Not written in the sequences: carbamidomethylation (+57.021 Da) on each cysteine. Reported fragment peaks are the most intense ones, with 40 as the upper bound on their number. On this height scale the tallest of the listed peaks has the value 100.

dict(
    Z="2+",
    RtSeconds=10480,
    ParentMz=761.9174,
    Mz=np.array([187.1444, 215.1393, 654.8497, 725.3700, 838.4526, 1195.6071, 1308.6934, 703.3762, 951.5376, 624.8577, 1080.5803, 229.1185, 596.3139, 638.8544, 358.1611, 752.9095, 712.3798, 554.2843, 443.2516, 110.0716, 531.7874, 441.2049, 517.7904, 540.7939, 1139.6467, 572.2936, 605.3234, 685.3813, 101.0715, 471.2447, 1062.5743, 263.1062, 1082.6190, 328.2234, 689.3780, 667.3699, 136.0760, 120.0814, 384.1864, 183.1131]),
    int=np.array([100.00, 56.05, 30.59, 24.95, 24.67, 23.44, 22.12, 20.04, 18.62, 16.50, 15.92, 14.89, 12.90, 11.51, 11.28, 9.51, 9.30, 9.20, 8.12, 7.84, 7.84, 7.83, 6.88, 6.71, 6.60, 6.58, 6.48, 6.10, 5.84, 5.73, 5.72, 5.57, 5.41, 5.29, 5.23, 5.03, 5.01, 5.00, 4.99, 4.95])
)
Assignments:
384.1864 → y3
441.2049 → y4
725.3700 → y6
838.4526 → y7
951.5376 → y8
1080.5803 → y9
540.7939 → y9^2
1195.6071 → y10
1308.6934 → y11
654.8497 → y11^2
215.1393 → b2
328.2234 → b3
443.2516 → b4
572.2936 → b5
685.3813 → b6
1082.6190 → b9
1139.6467 → b10
638.8544 → b11^2
703.3762 → b12^2
229.1185 → y2-H2O
1062.5743 → y9-H2O
531.7874 → y9-H2O^2
554.2843 → b5-H2O
667.3699 → b6-H2O
187.1444 → a2
752.9095 → precursor-H2O^2
358.1611 → int LDE
471.2447 → int ILDE
101.0715 → immonium Q
110.0716 → immonium H
Hits: {"TILDELIQRGHEV": "confident"}
Elemental formula: C66H111N19O22 | Intensity explained: 86% | Backbone bonds with an ion: 10 of 12 | Taxon: Homo sapiens | Neutral mass: 1521.820 Da

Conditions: Origin (species): Homo sapiens. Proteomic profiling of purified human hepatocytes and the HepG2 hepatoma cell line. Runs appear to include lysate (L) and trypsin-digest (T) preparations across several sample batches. Conditions of this sample: method: Q Exactive, LC-MS/MS. Ions fragmented via HCD.